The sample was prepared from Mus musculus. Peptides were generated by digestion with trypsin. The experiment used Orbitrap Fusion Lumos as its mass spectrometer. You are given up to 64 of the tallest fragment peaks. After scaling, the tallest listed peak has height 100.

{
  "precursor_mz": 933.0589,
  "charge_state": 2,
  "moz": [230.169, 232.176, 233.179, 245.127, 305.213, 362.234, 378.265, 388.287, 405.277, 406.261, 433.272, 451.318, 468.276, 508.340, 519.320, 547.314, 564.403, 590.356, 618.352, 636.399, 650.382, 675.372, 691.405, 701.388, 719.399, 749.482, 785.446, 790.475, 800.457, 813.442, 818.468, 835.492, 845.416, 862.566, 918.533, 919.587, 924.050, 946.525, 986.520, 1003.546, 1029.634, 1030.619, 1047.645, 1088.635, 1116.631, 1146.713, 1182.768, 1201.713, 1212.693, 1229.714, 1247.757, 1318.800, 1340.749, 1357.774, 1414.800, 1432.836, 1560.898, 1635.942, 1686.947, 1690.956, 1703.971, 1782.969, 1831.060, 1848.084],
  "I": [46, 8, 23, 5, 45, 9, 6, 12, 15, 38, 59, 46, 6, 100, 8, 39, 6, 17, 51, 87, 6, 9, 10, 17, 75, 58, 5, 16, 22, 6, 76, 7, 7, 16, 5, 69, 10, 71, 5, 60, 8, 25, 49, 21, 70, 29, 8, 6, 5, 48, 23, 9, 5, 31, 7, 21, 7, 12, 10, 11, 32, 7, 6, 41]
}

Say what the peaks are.
- 508.340: y2
- 636.399: y3
- 818.468: b5
- 719.399: b4
- 946.525: b6
- 1116.631: b8
- 919.587: y6
- 1003.546: b7
- 433.272: b1
- 749.482: y4
- 618.352: b3
- 1047.645: y7
- 1229.714: b9
- 451.318: y1
- 305.213: whole tag
- 547.314: b2
- 1357.774: b10
- 1146.713: y8
- 1030.619: y7-17
- 1247.757: y9
- 800.457: b5-18
- 1088.635: a8
- 1432.836: y11
- 590.356: a3
- 701.388: b4-18
- 790.475: a5
- 862.566: y5
- 405.277: a1
- 691.405: a4
- 924.050: precursor-18^2
- 1318.800: y10
- 519.320: a2
- 1414.800: b11
- 1201.713: a9
- 918.533: a6
- 1212.693: b9-17
- 986.520: b7-17
- 1340.749: b10-17

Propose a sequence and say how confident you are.
[TMTpro]-QNATVQGLIQGK[TMTpro]
Assignment confidence: 99%
Also possible: none in contention

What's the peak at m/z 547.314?
m/z 547.314 corresponds to b2, i.e. the first 2 residues (QN), charge 1+.

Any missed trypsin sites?
Zero.

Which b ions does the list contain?
b1, b2, b3, b4, b5, b6, b7, b8, b9, b10 and b11.